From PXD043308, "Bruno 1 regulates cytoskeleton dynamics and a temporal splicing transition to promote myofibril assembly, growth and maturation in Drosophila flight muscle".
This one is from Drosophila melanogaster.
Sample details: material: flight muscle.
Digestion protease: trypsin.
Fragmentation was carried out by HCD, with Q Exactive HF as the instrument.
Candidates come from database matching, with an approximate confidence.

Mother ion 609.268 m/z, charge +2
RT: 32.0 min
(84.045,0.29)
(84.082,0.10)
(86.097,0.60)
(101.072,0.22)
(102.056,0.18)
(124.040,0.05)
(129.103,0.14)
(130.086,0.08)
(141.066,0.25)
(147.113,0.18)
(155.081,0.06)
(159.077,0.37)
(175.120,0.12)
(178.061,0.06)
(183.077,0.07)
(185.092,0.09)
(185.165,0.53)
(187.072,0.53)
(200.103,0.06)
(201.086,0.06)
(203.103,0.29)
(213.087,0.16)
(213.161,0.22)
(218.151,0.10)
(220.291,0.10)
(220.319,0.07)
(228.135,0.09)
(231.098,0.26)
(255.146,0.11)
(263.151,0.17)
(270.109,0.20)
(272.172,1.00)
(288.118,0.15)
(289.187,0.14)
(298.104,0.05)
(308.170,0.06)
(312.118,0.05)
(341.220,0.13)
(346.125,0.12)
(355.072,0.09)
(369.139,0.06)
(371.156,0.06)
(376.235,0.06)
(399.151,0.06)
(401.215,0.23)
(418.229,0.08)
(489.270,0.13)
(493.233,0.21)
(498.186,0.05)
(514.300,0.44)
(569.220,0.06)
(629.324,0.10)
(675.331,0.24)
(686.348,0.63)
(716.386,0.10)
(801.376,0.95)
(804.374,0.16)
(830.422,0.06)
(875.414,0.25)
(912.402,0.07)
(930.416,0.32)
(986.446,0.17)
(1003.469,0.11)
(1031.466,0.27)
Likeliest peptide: GETEN(+0.98)GDIEPR
Est. probability: 99%
Modified residues: deamidation on N5
Theoretical neutral mass: 1216.5208 Da
Explained intensity: 60%
Bond coverage: 9 of 10
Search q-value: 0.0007
From protein: Stretchin-Mlck, isoform R (Strn-Mlck, A1ZA73)
Ions assigned: y1 = 175.12 | y2 = 272.17 | y3 = 401.22 | y4 = 514.30 | y5 = 629.32 | y6 = 686.35 | y7 = 801.38 | y8 = 930.42 | y9 = 1031.47 | b2 = 187.07 | b3 = 288.12 | y2-NH3 = 255.15 | y8-H2O = 912.40 | b3-H2O = 270.11 | b4-H2O = 399.15 | a2 = 159.08 | internal ET-CO = 203.10 | internal ET-H2O = 213.09 | internal ET = 231.10 | internal TEN(+0.98) = 346.13 | imm E-H2O = 84.05 | imm L/I = 86.10 | imm E = 102.06